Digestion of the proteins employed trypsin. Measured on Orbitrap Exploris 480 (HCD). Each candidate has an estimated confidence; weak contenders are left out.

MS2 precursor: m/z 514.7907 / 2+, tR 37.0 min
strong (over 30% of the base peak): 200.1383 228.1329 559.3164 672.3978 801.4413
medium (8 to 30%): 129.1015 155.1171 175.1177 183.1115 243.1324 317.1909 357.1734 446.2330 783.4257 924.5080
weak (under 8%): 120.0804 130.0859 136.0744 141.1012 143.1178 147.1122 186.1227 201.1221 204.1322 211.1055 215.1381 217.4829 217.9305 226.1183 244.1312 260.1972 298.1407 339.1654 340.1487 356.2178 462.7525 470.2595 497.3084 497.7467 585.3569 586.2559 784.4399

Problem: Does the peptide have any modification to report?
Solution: Nope.

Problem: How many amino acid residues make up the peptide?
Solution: 9 residues in total.

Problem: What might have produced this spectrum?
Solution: NLELIEAAR, 99%

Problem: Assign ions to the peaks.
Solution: 175.1177 y1+; 317.1909 y3+; 446.2330 y4+; 559.3164 y5+; 672.3978 y6+; 801.4413 y7+; 228.1329 b2+; 357.1734 b3+; 470.2595 b4+; 783.4257 b7+; 211.1055 b2-NH3+; 339.1654 b3-H2O+; 340.1487 b3-NH3+; 200.1383 a2+; 215.1381 internal LE-CO; 243.1324 internal LE; 356.2178 internal LEL